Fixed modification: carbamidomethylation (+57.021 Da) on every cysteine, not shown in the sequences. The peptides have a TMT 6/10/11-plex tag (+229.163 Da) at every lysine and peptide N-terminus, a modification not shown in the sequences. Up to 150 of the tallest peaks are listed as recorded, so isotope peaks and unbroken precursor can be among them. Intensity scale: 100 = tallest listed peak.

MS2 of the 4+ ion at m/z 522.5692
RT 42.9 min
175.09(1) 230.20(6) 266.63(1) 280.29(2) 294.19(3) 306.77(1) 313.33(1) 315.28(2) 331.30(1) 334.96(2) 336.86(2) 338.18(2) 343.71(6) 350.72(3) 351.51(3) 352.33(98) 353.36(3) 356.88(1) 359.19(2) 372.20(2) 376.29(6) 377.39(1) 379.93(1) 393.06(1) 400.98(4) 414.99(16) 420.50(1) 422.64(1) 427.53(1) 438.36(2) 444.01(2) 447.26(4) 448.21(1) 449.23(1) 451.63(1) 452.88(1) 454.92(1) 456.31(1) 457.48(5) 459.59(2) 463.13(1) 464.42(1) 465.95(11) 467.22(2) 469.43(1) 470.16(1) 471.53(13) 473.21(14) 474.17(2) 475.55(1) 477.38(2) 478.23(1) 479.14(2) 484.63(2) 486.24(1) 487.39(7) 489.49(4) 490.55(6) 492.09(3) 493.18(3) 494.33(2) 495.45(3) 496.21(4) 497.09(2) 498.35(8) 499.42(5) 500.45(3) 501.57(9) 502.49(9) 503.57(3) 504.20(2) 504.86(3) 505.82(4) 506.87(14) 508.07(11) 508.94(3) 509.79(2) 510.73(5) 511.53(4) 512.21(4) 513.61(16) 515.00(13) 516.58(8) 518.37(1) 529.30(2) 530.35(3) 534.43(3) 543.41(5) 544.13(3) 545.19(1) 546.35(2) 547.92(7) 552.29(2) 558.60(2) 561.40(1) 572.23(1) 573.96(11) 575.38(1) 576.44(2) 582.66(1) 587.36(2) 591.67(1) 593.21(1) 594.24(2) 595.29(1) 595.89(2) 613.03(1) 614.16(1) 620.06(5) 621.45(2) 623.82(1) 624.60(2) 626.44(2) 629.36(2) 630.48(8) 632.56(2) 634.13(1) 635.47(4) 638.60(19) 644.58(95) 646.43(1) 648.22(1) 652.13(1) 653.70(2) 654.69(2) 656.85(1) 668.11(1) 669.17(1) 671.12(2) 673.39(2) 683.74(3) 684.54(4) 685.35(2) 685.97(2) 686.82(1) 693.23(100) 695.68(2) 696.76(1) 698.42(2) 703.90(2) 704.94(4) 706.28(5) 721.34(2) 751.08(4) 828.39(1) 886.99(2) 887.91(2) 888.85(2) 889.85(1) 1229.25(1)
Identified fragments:
y4++ 352.33
y8++ 530.35
y9++ +S 573.96
y10++ +L 630.48
y12++ +LQ 751.08
b1 +K 587.36
b3++ +LQ 414.99
b4++ +L 471.53
b5++ +S 515.00
b6++ +G 543.41
b8++ +PS 635.47
b9++ +D 693.23
b12+++ +GNK 638.60
Match: KLQLSGPSDGNKR
Posterior probability: 0.99
Next best: none
Mods: only the fixed ones; Chemical formula: C82[13C]12H162N23[15N]3O26; Theoretical neutral mass: 2086.2467 Da; Error: +0.5 ppm; Matched intensity: 38%; Bond coverage: 8 of 12; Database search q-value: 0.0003; Measured neutral mass: 2086.248 Da

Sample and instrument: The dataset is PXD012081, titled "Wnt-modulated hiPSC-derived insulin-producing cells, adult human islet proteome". Biological source: Homo sapiens. Recorded for this sample: run type: fraction series; material: hiPSC-derived pancreatic endocrine cells and adult pancreatic islets (mixed in TMT pool); extract: basic pH reversed-phase peptide fraction. Proteins were digested with trypsin. Data were collected with CID fragmentation on Orbitrap Fusion. Expect fragment mass errors of up to 0.5 m/z.